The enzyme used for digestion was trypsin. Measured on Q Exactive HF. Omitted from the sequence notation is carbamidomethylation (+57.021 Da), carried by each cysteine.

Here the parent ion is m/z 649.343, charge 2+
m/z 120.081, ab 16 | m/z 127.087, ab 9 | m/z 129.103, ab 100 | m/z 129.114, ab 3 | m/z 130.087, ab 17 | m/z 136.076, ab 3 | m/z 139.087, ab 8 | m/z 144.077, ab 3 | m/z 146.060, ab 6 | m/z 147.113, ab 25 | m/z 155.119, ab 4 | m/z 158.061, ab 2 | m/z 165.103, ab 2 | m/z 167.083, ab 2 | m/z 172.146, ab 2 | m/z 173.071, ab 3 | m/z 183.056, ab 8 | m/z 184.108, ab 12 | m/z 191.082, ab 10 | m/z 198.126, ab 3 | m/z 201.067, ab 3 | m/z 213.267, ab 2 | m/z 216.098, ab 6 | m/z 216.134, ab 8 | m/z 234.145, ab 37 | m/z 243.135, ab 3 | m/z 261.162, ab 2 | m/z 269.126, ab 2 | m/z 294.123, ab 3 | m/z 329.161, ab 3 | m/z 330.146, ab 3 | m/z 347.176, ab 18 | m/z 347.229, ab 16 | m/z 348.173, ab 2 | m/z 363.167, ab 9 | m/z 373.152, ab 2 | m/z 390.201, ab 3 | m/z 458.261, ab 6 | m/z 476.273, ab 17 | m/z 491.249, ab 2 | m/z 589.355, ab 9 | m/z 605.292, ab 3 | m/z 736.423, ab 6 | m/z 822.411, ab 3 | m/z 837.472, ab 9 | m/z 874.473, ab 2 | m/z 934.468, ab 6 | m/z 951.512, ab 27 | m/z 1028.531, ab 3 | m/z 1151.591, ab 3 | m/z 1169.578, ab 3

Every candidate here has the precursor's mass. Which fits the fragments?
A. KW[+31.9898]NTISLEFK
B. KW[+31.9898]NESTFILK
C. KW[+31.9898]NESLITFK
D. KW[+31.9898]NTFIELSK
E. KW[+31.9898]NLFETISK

D
b and y ions matched: 7 for A, 6 for B, 6 for C, 12 for D and 8 for E.

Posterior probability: 90%
Ion assignments: 120.081 imm(F), 129.103 y1-H2O, 130.087 y1-NH3, 147.113 y1, 216.098 int NT, 216.134 y2-H2O, 234.145 y2, 243.135 int IE, 261.162 int FI, 329.161 b2-H2O, 330.146 b2-NH3, 347.176 b2, 347.229 y3, 363.167 int NTF, 390.201 int FIE, 458.261 y4-H2O, 476.273 y4, 491.249 int TFIE, 589.355 y5, 736.423 y6, 822.411 b6, 837.472 y7, 951.512 y8, 1151.591 b9, 1169.578 y9